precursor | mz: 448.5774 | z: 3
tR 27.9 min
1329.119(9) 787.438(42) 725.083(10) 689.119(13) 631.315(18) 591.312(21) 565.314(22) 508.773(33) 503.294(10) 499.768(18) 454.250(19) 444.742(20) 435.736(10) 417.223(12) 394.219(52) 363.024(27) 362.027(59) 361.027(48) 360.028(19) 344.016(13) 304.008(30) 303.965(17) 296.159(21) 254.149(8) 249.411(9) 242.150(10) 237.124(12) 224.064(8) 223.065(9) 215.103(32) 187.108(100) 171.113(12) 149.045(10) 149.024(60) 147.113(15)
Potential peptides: {"DVLGATPVHHAAR": "very strong, 99%"}
Molecular formula: C58H94N20O17; Calculated monoisotopic mass: 1342.7106 Da; Share of listed intensity explained: 50%; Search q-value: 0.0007; Organism: Danio rerio
Assignments:
1329.119(9) [unassigned] 787.438(42) [y7] 725.083(10) [unassigned] 689.119(13) [unassigned] 631.315(18) [unassigned] 591.312(21) [y5] 565.314(22) [y11^2] 508.773(33) [y10^2] 503.294(10) [unassigned] 499.768(18) [y10-H2O^2] 454.250(19) [y4] 444.742(20) [y8^2] 435.736(10) [y8-H2O^2] 417.223(12) [unassigned] 394.219(52) [y7^2] 363.024(27) [unassigned] 362.027(59) [unassigned] 361.027(48) [unassigned] 360.028(19) [unassigned] 344.016(13) [unassigned] 304.008(30) [unassigned] 303.965(17) [unassigned] 296.159(21) [y5^2] 254.149(8) [unassigned] 249.411(9) [unassigned] 242.150(10) [LGA internal] 237.124(12) [unassigned] 224.064(8) [unassigned] 223.065(9) [unassigned] 215.103(32) [b2] 187.108(100) [a2] 171.113(12) [LG internal] 149.045(10) [unassigned] 149.024(60) [unassigned] 147.113(15) [unassigned]

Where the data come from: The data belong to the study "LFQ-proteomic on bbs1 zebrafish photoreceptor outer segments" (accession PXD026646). The sample was taken from Danio rerio. Sample details: material: photoreceptor outer segments (retina); genotype: wild type sibling; time: adult, 5 months; extract: sucrose gradient enriched outer segments. The proteins underwent trypsin digestion. Fragmentation: HCD; instrument: Q Exactive HF.